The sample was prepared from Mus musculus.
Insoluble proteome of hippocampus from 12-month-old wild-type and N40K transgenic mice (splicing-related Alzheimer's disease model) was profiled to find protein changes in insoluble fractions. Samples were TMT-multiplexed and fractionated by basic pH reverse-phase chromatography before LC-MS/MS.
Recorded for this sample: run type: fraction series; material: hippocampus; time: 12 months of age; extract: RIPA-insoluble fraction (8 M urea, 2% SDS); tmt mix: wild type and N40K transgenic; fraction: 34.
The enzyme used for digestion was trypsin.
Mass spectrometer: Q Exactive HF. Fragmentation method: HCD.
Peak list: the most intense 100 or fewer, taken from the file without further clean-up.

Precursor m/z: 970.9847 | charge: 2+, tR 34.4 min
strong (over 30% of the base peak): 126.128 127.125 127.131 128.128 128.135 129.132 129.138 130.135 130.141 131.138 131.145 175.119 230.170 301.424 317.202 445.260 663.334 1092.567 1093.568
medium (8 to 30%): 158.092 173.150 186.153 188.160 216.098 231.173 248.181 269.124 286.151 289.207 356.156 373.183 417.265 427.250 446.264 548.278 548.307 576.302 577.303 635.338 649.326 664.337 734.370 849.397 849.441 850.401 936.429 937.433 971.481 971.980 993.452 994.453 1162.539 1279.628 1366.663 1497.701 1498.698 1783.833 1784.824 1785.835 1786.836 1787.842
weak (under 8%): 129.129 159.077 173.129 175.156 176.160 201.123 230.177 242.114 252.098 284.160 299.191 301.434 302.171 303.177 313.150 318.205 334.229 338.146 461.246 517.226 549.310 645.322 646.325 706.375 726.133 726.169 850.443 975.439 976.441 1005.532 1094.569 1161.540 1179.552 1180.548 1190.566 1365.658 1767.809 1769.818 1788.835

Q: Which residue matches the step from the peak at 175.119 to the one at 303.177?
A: The spacing comes out at 128.058. That corresponds to glutamine (Q), residue mass 128.059.

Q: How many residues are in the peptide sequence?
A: 17 amino acid residues.

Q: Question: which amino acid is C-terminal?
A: It is arginine (R).

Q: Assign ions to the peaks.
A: 175.119 is y1, 303.177 is y2, 461.246 is y4, 548.278 is y5, 649.326 is y6, 849.441 is y8, 1005.532 is y10, 1092.567 is y11, 1365.658 is y14, 317.202 is b1, 445.260 is b2, 576.302 is b3, 663.334 is b4, 734.370 is b5, 849.397 is b6, 936.429 is b7, 993.452 is b8, 1179.552 is b10, 158.092 is y1-NH3, 286.151 is y2-NH3, 373.183 is y3-NH3, 1190.566 is y12-NH3, 427.250 is b2-H2O, 645.322 is b4-H2O, 975.439 is b8-H2O, 1161.540 is b10-H2O, 289.207 is a1, 417.265 is a2, 548.307 is a3, 635.338 is a4, 706.375 is a5, 159.077 is SA internal, 173.129 is SL-CO internal, 201.123 is SL internal, 216.098 is SQ internal, 284.160 is SLT-H2O internal, 302.171 is SLT internal, 230.170 is cleaved tag, 126.128 is tag reporter, 127.125 is tag reporter, 127.131 is tag reporter, 128.128 is tag reporter, 128.135 is tag reporter, 129.129 is tag reporter, 129.132 is tag reporter, 129.138 is tag reporter, 130.135 is tag reporter, 130.141 is tag reporter, 131.138 is tag reporter, 131.145 is tag reporter, 231.173 is cleaved tag M+1, 318.205 is b1 M+1, 446.264 is b2 M+1, 549.310 is a3 M+1, 577.303 is b3 M+1, 646.325 is b4-H2O M+1, 664.337 is b4 M+1, 850.401 is b6 M+1, 850.443 is y8 M+1, 937.433 is b7 M+1, 976.441 is b8-H2O M+1, 1180.548 is b10 M+1

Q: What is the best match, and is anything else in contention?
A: [TMT6plex]-SQMSADSGVSLTSASQR, probability 0.99

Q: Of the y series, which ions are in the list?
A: y1, y2, y4, y5, y6, y8, y10, y11 and y14.

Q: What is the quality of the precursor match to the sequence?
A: Calculation gives m/z 970.9809, hence an error of +3.9 ppm.

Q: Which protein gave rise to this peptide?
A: MAP kinase-activating death domain protein (Madd, Q80U28), residues 1156 to 1172.